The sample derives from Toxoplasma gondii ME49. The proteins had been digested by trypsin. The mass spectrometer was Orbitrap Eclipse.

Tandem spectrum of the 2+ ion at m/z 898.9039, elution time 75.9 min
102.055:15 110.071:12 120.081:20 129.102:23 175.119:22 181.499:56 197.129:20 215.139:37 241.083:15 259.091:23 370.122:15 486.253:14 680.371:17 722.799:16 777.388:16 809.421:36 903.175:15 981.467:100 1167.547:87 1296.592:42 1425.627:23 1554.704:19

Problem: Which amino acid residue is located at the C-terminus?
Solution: R = arginine.

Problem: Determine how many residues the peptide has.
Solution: Number of residues: 15.

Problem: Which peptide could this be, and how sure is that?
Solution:
1) EIEEEWGDESAFVTR, probability 0.95

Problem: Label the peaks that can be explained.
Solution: 102.055 (a1), 120.081 (imm. F), 175.119 (y1), 215.139 (a2), 241.083 (int. EE-H2O), 259.091 (int. EE), 680.371 (y6), 809.421 (y7), 981.467 (y9), 1167.547 (y10), 1296.592 (y11), 1425.627 (y12)

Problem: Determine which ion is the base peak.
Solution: m/z 981.467 is y9: the last 9 residues (GDESAFVTR), charge 1+.

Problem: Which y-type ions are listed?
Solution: y1, y6, y7, y9, y10, y11 and y12.